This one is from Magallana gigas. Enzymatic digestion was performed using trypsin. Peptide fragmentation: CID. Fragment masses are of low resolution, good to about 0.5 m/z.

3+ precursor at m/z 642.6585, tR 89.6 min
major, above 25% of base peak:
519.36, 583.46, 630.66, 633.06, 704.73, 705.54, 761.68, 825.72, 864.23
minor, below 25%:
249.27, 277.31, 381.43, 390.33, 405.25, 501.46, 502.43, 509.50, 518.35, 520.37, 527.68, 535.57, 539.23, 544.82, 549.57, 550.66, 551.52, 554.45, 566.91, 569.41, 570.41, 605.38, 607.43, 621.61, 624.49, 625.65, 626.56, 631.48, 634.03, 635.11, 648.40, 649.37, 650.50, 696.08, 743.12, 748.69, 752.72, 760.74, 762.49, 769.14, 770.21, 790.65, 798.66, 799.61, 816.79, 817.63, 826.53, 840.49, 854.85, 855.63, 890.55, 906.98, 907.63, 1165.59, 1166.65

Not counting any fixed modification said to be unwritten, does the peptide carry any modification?
None.

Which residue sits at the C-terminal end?
Residue: arginine (R).

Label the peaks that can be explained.
249.27 -> a2; 277.31 -> b2; 381.43 -> y6++; 390.33 -> y3; 405.25 -> b3; 509.50 -> y8++; 518.35 -> b4; 519.36 -> y4; 520.37 -> y4 13C; 550.66 -> y13+++; 566.91 -> y9++; 583.46 -> b9++; 648.40 -> y5; 649.37 -> y5 13C; 704.73 -> b11++ or y11++; 752.72 -> y12-H2O++; 761.68 -> y12++; 769.14 -> b12++; 825.72 -> y13++; 906.98 -> y14++; 1165.59 -> b9; 1166.65 -> b9 13C

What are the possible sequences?
LYQIEFDKQLEESQR (high, 99%)

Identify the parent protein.
Prokaryotic-type class I peptide chain release factors domain-containing protein (A0A8W8NEK5), residues 329 to 343 (not unique: other genes encoding it, 2).

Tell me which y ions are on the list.
y3, y4, y5, y6, y8, y9, y12, y13 and y14.

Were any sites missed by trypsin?
The peptide has 1, after K8.